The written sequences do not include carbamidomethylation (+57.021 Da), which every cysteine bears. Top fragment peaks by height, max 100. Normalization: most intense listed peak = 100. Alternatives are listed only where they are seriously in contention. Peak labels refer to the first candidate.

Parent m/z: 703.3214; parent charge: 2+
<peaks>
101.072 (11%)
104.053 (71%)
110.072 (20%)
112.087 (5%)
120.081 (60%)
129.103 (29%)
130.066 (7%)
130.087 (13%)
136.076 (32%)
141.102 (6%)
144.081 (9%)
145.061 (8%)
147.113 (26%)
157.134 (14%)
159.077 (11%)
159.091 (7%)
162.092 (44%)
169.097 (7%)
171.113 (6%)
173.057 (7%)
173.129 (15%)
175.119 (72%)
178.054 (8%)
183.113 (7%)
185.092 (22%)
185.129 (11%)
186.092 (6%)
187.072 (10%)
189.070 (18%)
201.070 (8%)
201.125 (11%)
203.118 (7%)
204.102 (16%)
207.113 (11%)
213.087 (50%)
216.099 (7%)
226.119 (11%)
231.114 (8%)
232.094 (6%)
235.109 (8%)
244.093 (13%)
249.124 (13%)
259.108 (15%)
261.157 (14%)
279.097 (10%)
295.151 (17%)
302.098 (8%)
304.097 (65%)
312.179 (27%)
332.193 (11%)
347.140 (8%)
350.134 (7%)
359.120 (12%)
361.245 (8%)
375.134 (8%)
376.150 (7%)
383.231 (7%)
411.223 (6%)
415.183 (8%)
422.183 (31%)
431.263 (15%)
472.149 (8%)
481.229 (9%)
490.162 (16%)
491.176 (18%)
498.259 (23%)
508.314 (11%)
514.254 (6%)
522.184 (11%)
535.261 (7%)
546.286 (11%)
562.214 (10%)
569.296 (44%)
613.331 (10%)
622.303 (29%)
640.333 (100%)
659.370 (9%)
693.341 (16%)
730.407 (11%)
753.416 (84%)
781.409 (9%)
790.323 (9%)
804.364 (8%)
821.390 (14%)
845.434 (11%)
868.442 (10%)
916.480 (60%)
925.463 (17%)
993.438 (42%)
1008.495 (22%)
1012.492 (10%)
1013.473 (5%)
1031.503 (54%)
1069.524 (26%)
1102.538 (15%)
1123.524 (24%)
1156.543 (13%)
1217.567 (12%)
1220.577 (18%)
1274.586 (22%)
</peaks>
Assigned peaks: y1 +R = 175.12; y2 +H = 312.18; y3 +W = 498.26; y4 +A = 569.30; y5 +A = 640.33; y6 +L = 753.42; y7 +Y = 916.48; y8 +D = 1031.50; y9 +A = 1102.54; y10 +D = 1217.57; y11 +G = 1274.59; b2 +MG = 189.07; b3 +D = 304.10; b4 +A = 375.13; b5 +D = 490.16; y2-NH3 = 295.15; y3-NH3 = 481.23; b5-H2O = 472.15; a4 = 347.14; GD-CO internal = 145.06; LA-CO internal = 157.13; DA-CO internal = 159.08; GD internal = 173.06; LA internal = 185.13; DA internal = 187.07; GDA internal = 244.09; DY internal = 279.10; DAD internal = 302.10; ADY internal = 350.13; GDAD internal = 359.12; imm(M) = 104.05; imm(H) = 110.07; imm(R-NH3) = 112.09; imm(Y) = 136.08; imm(W) = 159.09
First choice: MGDADYLAAWHR
Estimated confidence: very strong
Modified residues: none; Formula: C62H88N18O18S; Calculated monoisotopic mass: 1404.6245 Da; Mass error: +2.7 ppm; Backbone bonds with an ion: 11 of 11; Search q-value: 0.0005; Taxon: Mus musculus; Order taken from the database: none

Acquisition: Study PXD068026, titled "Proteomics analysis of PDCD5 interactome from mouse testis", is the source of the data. Origin (species): Mus musculus. Conditions of this sample: material: testis; genotype: wild type; extract: PDCD5 immunoprecipitate. enzyme=trypsin. The instrument was Q Exactive Plus. Peaks come from MaxQuant's processed lists, in which most multiply charged fragments are given as 1+.